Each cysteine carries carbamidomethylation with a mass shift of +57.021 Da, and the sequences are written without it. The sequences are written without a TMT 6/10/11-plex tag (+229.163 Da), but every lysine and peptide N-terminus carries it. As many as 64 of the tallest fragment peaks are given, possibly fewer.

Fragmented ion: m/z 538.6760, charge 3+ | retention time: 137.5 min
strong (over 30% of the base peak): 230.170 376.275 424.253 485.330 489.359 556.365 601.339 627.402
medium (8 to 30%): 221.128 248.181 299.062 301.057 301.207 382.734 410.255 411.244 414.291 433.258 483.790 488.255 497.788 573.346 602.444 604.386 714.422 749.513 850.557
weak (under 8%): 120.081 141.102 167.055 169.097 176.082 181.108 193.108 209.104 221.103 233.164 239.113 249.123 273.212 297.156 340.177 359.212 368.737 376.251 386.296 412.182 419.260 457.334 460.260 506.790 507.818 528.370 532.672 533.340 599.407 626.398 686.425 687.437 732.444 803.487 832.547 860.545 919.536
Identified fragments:
mz,ion
627.40,b5
376.28,y1
556.37,b4
489.36,y2
230.17,intact tag
485.33,b3
424.25,b7-H2O++
602.44,y3
749.51,y4
433.26,b7++
382.73,b6++
414.29,b2
301.21,b1
850.56,y5
497.79,b8-H2O++
221.13,internal TF-CO
599.41,a5
532.67,prec-H2O+++
120.08,imm. F
239.11,internal HT
528.37,a4
221.10,internal HT-H2O
386.30,a2
249.12,internal TF
209.10,internal AH
273.21,a1
832.55,y5-H2O
181.11,internal AH-CO
457.33,a3
506.79,b8++
Leading candidate: AIAAAHTFLLK (almost certain)
Mods: only the fixed ones
Monoisotopic mass: 1613.0070 Da
Precursor error: -0.5 ppm
Cleavages seen: 10 of 10
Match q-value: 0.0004
Order taken from the database: none
Further peaks fit a co-eluting peptide: EELLPAQDIK, charge 3, m/z 538.66; its peaks: b2 488.26, b3 601.34, y3 604.39, b4 714.42, y4 732.44, y5 803.49

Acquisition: Organism: Homo sapiens. Recorded for this sample: material: lung tissue; clinical group: never-smoker lung adenocarcinoma without EGFR or ALK alteration; extract: tryptic peptides, high-pH reversed-phase fraction, global proteome; fraction: 6. Protein digestion was performed with trypsin. Fragment spectra were generated by HCD and measured on Q Exactive.